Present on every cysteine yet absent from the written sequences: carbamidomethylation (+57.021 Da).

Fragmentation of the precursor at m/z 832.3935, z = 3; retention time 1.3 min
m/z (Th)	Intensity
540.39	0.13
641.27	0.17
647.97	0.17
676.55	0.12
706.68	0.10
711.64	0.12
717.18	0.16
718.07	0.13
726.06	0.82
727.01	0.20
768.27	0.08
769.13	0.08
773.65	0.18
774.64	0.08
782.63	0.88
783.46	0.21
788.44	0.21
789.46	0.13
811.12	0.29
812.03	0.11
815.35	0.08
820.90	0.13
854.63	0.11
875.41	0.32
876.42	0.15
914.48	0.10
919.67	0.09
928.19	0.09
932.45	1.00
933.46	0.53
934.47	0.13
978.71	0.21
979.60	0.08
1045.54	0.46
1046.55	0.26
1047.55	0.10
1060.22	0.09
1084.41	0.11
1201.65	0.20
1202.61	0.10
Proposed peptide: YRYEQDDNPLGVIGSFTYTEK - 99%
Modified residues: none
Calculated monoisotopic mass: 2494.1652 Da
Error: -2.6 ppm
Matched intensity: 79%
Bond coverage: 11 of 20
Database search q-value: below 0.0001
Identified fragments:
ion	m/z
y4	540.39
y5 +T	641.27
y6 +F	788.44
y7 +S	875.41
y8 +G	932.45
y9 +I	1045.54
y11 +GV	1201.65
y13^2+ +PL	706.68
y15^2+ +DN	820.90
b8	1084.41
b10^2+ +PL	647.97
b11^2+ +G	676.55
b12^2+ +V	726.06
b13^2+ +I	782.63
b14^2+ +G	811.12
b15^2+ +S	854.63
b16^2+ +F	928.19
b17^2+ +T	978.71
b18^2+ +Y	1060.22
y8-H2O	914.48
y6 isotope	789.46
y7 isotope	876.42
y8 isotope	933.46
y9 isotope	1046.55
y11 isotope	1202.61

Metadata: enzyme=trypsin. Source instrument: LTQ Orbitrap Velos. Fragment tolerance: 0.5 m/z.